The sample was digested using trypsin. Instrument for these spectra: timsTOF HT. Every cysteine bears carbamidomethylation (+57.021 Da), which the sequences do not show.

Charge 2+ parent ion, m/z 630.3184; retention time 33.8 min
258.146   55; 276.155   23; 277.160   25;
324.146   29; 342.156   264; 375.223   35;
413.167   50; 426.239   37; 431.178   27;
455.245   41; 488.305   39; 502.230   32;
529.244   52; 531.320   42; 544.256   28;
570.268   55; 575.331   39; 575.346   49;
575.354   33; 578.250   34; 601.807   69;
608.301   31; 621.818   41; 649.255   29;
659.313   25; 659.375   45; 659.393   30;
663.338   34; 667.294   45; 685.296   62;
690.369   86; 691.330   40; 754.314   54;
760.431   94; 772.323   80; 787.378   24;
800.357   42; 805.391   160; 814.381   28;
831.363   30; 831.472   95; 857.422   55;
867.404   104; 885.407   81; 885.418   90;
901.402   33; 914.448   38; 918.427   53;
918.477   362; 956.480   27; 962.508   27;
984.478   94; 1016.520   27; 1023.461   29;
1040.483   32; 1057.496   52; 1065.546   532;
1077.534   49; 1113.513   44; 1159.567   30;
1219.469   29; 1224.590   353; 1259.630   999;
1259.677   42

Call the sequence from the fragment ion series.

Taking the precursor at m/z 630.3184 with its charge of 2+, we get a neutral mass of 1258.622 Da.

y-ion series, C-terminus onward, starting at 19.018 (water plus a proton):
y2 276.155: +257.137 = a gap (could be E + K, or R + T, in either order)
y3 375.223: +99.068 = V
y4 488.305: +113.082 = L/I
y5 575.346: +87.041 = S
y6 690.369: +115.023 = D
y7 805.391: +115.022 = D
y8 918.477: +113.086 = L/I
y9 1065.546: +147.069 = F
Difference between MH+ and the last y ion: 194.08 = a gap (could be G + H, in either order)

b-ion series, N-terminus onward, starting at 1.007 (a proton):
b? 342.156: +341.149 = a stretch that the mass alone does not identify
b? 455.245: +113.089 = L/I
b? 570.268: +115.023 = D
b? 685.296: +115.028 = D
b? 772.323: +87.027 = S
b? 885.407: +113.084 = L/I
b? 984.478: +99.071 = V
b? 1113.513: +129.035 = E
Going from the last b ion to the whole peptide (MH+ minus water): 128.11 = K

That gives <gap 194.08>FLDDSLVEK; these steps do not settle the rest. Leu and Ile weigh the same, so both are written L.

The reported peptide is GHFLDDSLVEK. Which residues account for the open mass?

- GH: calculated 194.080, observed 194.08
Total: 1258.619 Da calculated, 1258.622 Da from the precursor.

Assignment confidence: 99%
Fragment matches: 276.155 -> y2+ | 375.223 -> y3+ | 488.305 -> y4+ | 575.346 -> y5+ | 690.369 -> y6+ | 805.391 -> y7+ | 918.477 -> y8+ | 1065.546 -> y9+ | 601.807 -> y10++ | 342.156 -> b3+ | 455.245 -> b4+ | 570.268 -> b5+ | 685.296 -> b6+ | 772.323 -> b7+ | 885.407 -> b8+ | 984.478 -> b9+ | 1113.513 -> b10+ | 258.146 -> y2-H2O+ | 787.378 -> y7-H2O+ | 324.146 -> b3-H2O+ | 667.294 -> b6-H2O+ | 754.314 -> b7-H2O+ | 867.404 -> b8-H2O+ | 956.480 -> a9+ | 1259.630 -> p+ | 431.178 -> int(LDDS)